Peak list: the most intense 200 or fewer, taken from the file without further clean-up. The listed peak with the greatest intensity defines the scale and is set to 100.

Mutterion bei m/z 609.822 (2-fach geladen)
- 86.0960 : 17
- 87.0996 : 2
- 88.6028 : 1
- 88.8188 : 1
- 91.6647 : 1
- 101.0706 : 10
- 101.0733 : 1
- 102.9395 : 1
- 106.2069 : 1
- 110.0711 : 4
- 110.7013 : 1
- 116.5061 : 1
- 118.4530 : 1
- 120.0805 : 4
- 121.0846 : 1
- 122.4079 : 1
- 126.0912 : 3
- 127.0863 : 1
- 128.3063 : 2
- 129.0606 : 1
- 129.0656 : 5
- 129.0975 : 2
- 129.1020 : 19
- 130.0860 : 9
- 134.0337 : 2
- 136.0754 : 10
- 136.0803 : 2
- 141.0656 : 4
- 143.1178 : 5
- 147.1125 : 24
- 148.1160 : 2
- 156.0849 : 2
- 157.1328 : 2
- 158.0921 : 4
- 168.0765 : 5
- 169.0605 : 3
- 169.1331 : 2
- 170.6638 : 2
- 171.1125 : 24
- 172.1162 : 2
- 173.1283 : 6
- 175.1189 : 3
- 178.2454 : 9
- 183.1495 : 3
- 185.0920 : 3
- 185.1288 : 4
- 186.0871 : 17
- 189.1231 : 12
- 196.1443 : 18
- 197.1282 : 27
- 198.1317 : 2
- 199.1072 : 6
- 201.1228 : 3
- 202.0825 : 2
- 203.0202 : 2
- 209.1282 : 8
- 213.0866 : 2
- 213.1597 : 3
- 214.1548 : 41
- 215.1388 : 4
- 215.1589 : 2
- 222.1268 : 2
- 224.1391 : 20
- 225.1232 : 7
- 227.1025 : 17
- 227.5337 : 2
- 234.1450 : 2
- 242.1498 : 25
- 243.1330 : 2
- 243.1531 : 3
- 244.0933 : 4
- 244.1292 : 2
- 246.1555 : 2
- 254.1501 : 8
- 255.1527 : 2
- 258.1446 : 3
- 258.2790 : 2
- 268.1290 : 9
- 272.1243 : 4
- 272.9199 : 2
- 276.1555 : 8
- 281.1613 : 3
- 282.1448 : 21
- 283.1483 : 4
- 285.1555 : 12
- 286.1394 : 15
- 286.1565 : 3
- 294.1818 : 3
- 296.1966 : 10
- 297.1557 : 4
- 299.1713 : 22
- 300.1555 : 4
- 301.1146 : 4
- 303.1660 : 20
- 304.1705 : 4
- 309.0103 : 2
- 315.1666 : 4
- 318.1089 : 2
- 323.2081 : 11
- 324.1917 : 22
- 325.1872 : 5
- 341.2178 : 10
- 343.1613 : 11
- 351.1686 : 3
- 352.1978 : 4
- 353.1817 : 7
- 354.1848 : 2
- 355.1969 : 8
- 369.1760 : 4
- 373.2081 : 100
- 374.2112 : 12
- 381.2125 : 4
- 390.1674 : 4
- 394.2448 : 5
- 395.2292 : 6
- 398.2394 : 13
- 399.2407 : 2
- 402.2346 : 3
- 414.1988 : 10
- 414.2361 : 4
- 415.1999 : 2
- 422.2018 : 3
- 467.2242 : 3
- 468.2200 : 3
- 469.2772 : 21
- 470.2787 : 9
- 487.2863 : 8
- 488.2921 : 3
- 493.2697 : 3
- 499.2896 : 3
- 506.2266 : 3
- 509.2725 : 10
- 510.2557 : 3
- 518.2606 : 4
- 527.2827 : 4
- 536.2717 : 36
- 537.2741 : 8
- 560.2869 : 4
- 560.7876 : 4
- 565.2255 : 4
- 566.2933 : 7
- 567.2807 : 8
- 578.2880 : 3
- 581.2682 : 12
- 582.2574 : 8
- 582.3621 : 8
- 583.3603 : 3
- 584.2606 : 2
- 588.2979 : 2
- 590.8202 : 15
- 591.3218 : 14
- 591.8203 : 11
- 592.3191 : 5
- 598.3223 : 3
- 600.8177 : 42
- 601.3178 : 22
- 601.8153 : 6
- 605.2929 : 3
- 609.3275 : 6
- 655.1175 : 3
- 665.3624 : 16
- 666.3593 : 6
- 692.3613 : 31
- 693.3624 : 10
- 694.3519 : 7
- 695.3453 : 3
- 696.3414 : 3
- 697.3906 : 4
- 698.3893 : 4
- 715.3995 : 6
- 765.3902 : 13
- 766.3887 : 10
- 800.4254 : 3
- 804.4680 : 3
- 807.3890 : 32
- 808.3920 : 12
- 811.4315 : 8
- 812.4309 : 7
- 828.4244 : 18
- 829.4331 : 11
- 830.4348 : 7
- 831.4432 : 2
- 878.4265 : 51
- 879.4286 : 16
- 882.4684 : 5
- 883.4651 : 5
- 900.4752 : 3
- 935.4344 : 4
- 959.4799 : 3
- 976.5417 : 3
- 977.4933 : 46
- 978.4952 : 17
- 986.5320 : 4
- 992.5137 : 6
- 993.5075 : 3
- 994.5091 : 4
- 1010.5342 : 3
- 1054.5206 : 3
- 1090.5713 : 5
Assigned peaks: 147.11 y1 | 276.16 y2 | 373.21 y3 | 536.27 y4 | 692.36 y6 | 807.39 y7 | 878.43 y8 | 977.49 y9 | 1090.57 y10 | 242.15 b2 | 341.22 b3 | 527.28 b5 | 129.10 y1-H2O | 130.09 y1-NH3 | 258.14 y2-H2O | 355.20 y3-H2O | 518.26 y4-H2O | 959.48 y9-H2O | 224.14 b2-H2O | 225.12 b2-NH3 | 323.21 b3-H2O | 324.19 b3-NH3 | 394.24 b4-H2O | 395.23 b4-NH3 | 509.27 b5-H2O | 510.26 b5-NH3 | 566.29 b6-H2O | 567.28 b6-NH3 | 665.36 b7-H2O | 828.42 b8-H2O | 1054.52 b10-H2O | 101.07 a1 | 214.15 a2 | 499.29 a5 | 600.82 prec-H2O 2+ | 143.12 int. VA-CO | 171.11 int. VA | 199.11 int. PE-CO | 213.16 int. LV | 227.10 int. PE | 244.09 int. ADG | 272.12 int. DGV | 286.14 int. VAD | 343.16 int. VADG | 390.17 int. YPE | 86.10 immonium L/I | 136.08 immonium Y | 87.10 immonium L/I M+1 | 148.12 y1 M+1 | 172.12 int. VA M+1 | 215.16 a2 M+1 | 243.15 b2 M+1 | 374.21 y3 M+1 | 537.27 y4 M+1 | 601.32 prec-H2O 2+ M+1 | 601.82 prec-H2O 2+ M+2 | 693.36 y6 M+1 | 808.39 y7 M+1 | 829.43 b8-H2O M+1 | 830.43 b8-H2O M+2 | 831.44 b8-H2O M+3 | 879.43 y8 M+1 | 978.50 y9 M+1
Possible identities:
1. QLVADGVYPEK - 99%
Mods: none
Formula: C55H87N13O18
Monoisotopic mass: 1217.6292 Da
Explained intensity: 56%
Backbone bonds with an ion: 9 of 10
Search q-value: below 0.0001

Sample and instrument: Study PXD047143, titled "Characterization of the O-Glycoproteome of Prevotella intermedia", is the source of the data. The sample material stems from Prevotella intermedia ATCC 25611 = DSM 20706. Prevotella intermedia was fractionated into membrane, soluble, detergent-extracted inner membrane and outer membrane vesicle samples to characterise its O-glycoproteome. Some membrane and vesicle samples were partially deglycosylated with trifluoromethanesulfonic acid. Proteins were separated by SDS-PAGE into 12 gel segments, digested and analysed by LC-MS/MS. Sample conditions: strain: ATCC 25611. The proteins were cleaved with trypsin. Measurements were performed with Orbitrap Fusion Lumos as the instrument.